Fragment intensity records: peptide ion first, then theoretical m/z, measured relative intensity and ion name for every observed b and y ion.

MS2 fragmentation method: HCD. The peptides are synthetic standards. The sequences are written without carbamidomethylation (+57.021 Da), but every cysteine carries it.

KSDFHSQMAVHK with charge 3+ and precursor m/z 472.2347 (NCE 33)
147.113 <579> [y1]
284.172 <724> [y2]
308.148 <101> [b5^2]
331.161 <87> [b3]
351.664 <101> [b6^2]
383.240 <145> [y3]
415.693 <145> [b7^2]
454.277 <217> [y4]
469.237 <275> [y8^2]
478.230 <101> [b4]
481.213 <159> [b8^2]
516.732 <246> [b9^2]
542.771 <304> [y9^2]
566.266 <72> [b10^2]
585.318 <275> [y5]
600.285 <145> [y10^2]
615.289 <145> [b5]
634.796 <492> [b11^2]
643.801 <999> [y11^2]
713.376 <101> [y6]
800.408 <463> [y7]
937.467 <87> [y8]
961.420 <58> [b8]
1032.457 <87> [b9]
1131.525 <188> [b10]

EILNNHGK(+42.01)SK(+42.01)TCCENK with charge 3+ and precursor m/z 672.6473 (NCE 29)
147.113 <80> [y1]
243.134 <160> [b2]
261.156 <130> [y2]
355.633 <30> [y5^2]
390.198 <20> [y3]
406.157 <50> [y6^2]
491.210 <40> [y7^2]
550.229 <140> [y4]
710.260 <280> [y5]
716.819 <200> [y11^2]
773.840 <180> [y12^2]
811.307 <529> [y6]
830.862 <549> [y13^2]
878.393 <150> [b14^2]
887.404 <999> [y14^2]
943.946 <60> [y15^2]
981.413 <90> [y7]
1035.522 <60> [b9]
1068.445 <220> [y8]
1238.550 <20> [y9]
1295.572 <100> [y10]

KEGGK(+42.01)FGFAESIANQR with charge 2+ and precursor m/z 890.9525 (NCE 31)
175.119 <120> [y1]
258.145 <30> [b2]
303.178 <30> [y2]
315.166 <40> [b3]
372.188 <40> [b4]
417.220 <100> [y3]
488.258 <220> [y4]
542.293 <230> [b5]
601.342 <100> [y5]
688.374 <400> [y6]
689.362 <240> [b6]
746.383 <80> [b7]
817.416 <240> [y7]
888.453 <420> [y8]
893.452 <100> [b8]
964.489 <90> [b9]
1035.522 <230> [y9]
1092.543 <999> [y10]
1093.531 <210> [b10]
1180.563 <90> [b11]
1239.612 <809> [y11]
1293.647 <40> [b12]
1409.717 <140> [y12]
1466.739 <130> [y13]
1523.760 <380> [y14]
1652.803 <160> [y15]

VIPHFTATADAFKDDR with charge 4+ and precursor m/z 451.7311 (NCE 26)
175.119 <70> [y1]
213.160 <130> [b2]
267.138 <10> [y4^2]
290.146 <190> [y2]
340.672 <40> [y5^2]
376.190 <130> [y6^2]
405.173 <50> [y3]
433.704 <40> [y7^2]
469.222 <10> [y8^2]
498.904 <470> [y13^3]
519.746 <70> [y9^2]
531.255 <999> [y14^3]
533.268 <100> [y4]
555.265 <90> [y10^2]
568.950 <60> [y15^3]
605.789 <180> [y11^2]
679.323 <490> [y12^2]
680.336 <160> [y5]
747.852 <70> [y13^2]
751.373 <40> [y6]
866.400 <60> [y7]
937.437 <30> [y8]
1038.485 <30> [y9]
1109.522 <30> [y10]

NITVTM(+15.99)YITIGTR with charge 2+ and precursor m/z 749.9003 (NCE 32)
175.119 <169> [y1]
228.134 <818> [b2]
329.182 <337> [b3]
333.188 <389> [y3]
446.272 <298> [y4]
536.279 <169> [y9^2]
547.320 <571> [y5]
660.404 <311> [y6]
823.467 <700> [y7]
970.503 <272> [y8]
1071.550 <999> [y9]
1170.619 <454> [y10]
1271.666 <726> [y11]

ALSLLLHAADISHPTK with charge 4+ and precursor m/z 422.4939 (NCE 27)
147.113 <60> [y1]
185.128 <320> [b2]
241.640 <30> [y4^2]
248.160 <50> [y2]
272.160 <40> [b3]
285.156 <30> [y5^2]
341.698 <90> [y6^2]
345.213 <440> [y3]
359.521 <100> [y10^3]
397.216 <70> [y11^3]
399.211 <30> [y7^2]
434.730 <30> [y8^2]
434.910 <170> [y12^3]
470.248 <90> [y9^2]
472.605 <160> [y13^3]
482.272 <80> [y4]
501.616 <370> [y14^3]
538.778 <989> [y10^2]
569.304 <180> [y5]
595.320 <470> [y11^2]
651.862 <999> [y12^2]
682.388 <90> [y6]
708.404 <160> [y13^2]
751.920 <110> [y14^2]
797.415 <120> [y7]
868.452 <200> [y8]
939.489 <290> [y9]
1076.548 <60> [y10]